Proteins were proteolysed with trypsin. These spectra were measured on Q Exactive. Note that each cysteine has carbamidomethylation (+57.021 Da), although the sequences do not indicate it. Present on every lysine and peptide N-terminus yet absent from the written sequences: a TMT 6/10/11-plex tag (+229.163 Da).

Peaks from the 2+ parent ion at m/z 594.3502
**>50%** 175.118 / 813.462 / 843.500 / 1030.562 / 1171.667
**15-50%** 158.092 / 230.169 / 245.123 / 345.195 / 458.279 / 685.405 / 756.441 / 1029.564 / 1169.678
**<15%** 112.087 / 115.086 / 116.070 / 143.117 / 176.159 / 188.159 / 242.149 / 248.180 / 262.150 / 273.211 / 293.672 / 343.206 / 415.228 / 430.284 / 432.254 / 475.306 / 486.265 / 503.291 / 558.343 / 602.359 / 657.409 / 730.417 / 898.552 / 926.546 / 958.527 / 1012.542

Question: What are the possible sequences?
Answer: DLQVAGISR [confident, 99%]

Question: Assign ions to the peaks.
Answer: R-NH3 immonium = 112.087; y1-NH3 = 158.092; y1 = 175.118; whole tag = 230.169; internal LQ = 242.149; y2-NH3 = 245.123; y2 = 262.150; b1 = 345.195; y4-NH3 = 415.228; a2 = 430.284; y4 = 432.254; b2 = 458.279; y5-NH3 = 486.265; y5 = 503.291; a3 = 558.343; y6 = 602.359; a4 = 657.409; b4 = 685.405; y7 = 730.417; b5 = 756.441; b6 = 813.462; y8 = 843.500; a7 = 898.552; b7 = 926.546

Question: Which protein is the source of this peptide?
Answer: Uncharacterized protein (NEMVEDRAFT_v1g238452, A7RI49), residues 547 to 555.

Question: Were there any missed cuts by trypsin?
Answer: Count: 0.

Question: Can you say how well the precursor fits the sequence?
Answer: Since the calculated m/z is 594.3509, the error works out to -1.2 ppm.

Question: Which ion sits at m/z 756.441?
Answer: The peak at m/z 756.441 comes from b5, that is, the first 5 residues (DLQVA), charge 1+.